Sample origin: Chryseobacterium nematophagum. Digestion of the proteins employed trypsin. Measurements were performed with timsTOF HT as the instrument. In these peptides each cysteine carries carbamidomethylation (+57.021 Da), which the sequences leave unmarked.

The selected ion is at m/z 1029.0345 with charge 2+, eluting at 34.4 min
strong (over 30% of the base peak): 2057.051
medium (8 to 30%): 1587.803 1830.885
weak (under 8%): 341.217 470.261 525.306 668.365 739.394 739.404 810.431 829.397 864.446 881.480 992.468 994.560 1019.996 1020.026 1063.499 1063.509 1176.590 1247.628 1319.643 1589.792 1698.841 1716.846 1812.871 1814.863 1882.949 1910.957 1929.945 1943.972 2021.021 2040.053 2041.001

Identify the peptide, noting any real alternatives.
{"IINEPTAAALAYGMDKNHK": "very high, 99%"}

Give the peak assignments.
341.217 b3, 470.261 b4, 525.306 int PTAAAL, 668.365 b6, 739.394 b7, 810.431 b8, 829.397 y7, 864.446 b9-NH3, 881.480 b9, 992.468 y8, 994.560 b10, 1020.026 precursor-H2O²⁺, 1063.499 y9, 1176.590 y10, 1247.628 y11, 1587.803 y15, 1698.841 y16-H2O, 1716.846 y16, 1812.871 y17-H2O, 1830.885 y17, 1882.949 a18, 1910.957 b18, 1943.972 y18, 2057.051 precursor

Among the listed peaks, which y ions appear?
y7, y8, y9, y10, y11, y15, y16, y17 and y18.

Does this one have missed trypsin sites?
missed=1; after K16.

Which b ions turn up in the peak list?
b3, b4, b6, b7, b8, b9, b10 and b18.